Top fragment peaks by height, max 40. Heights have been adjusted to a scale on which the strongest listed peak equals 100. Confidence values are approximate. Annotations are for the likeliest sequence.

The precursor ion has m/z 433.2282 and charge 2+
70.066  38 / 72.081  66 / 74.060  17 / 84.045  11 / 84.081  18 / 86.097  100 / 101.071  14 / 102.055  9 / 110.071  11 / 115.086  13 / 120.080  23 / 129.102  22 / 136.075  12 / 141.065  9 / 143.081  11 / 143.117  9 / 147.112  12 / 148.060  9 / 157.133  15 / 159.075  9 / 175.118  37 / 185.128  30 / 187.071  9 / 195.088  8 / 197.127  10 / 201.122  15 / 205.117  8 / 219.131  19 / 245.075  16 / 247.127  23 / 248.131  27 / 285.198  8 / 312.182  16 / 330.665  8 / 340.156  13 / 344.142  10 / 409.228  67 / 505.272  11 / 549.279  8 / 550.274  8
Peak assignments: y(1) 175.118, y(5) 505.272, b(2) 143.081, a(2) 115.086, imm. T 74.060, imm. F 120.080
Peptide: AAAFTASAR, 35%

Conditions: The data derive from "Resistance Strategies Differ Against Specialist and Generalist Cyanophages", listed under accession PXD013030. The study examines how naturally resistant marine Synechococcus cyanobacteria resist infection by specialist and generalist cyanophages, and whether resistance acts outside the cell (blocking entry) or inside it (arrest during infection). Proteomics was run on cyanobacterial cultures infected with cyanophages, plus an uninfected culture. Experimental condition: organism: Synechococcus; treatment: cyanophage infection. Digestion enzyme: trypsin. Fragment spectra were generated by HCD and measured on Q Exactive.